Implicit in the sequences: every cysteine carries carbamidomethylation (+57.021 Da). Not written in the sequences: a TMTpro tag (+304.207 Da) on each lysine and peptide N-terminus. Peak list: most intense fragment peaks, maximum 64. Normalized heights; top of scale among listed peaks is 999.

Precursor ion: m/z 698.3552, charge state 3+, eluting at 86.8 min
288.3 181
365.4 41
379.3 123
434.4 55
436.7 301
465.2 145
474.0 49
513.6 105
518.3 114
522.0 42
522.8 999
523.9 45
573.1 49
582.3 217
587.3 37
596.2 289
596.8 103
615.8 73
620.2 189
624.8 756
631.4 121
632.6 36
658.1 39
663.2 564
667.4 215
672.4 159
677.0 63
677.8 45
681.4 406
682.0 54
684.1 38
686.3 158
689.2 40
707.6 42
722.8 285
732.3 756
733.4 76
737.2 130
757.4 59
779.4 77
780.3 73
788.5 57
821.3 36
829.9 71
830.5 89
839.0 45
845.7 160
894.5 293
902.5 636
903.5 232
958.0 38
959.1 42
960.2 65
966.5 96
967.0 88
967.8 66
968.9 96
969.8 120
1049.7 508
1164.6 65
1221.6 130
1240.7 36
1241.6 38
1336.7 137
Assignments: y2 +LR at 288.3, y4 +TE at 518.3, y5 +L at 631.4, y6 +T at 732.3, y7 +I at 845.7, y8 +G at 902.5, y9 +F at 1049.7, y10 +D at 1164.6, y11 +G at 1221.6, y12 +D at 1336.7, y13 2+ +H at 737.2, b1 +E at 434.4, b3 +AN[+0.9840] at 620.2, b4 +H at 757.4, b4 2+ at 379.3, b5 2+ +D at 436.7, b6 2+ +G at 465.2, b7 2+ +D at 522.8, b8 2+ +F at 596.2, b9 2+ +G at 624.8, b10 2+ +I at 681.4, b12 2+ +TL at 788.5, b13 2+ +T at 839.0, b15 2+ +EL at 960.2, b8-H2O 2+ at 587.3, b9-H2O 2+ at 615.8, b10-H2O 2+ at 672.4, b11-H2O 2+ at 722.8, b12-H2O 2+ at 779.4, b14-H2O 2+ at 894.5, y6 iso1 at 733.4
Best candidate: EAN[+0.9840]HDGDFGITLTELR
Assignment confidence: 0.95
Calculated monoisotopic mass: 2092.0398 Da
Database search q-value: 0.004
Protein: Plasma membrane calcium-transporting ATPase 1 (Atp2b1, G5E829)
Residues: 20-35
Observed mass: 2092.044 Da

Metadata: Species: Mus musculus. Sample details: material: retina; mixed conditions: nine mouse strains at 4, 12 and 18 months, both sexes, plus pooled carrier channel. Digestion was done with trypsin. The spectra come from Orbitrap Eclipse, and fragmentation was by CID. Fragments were measured at unit resolution, so match them within 0.5 m/z.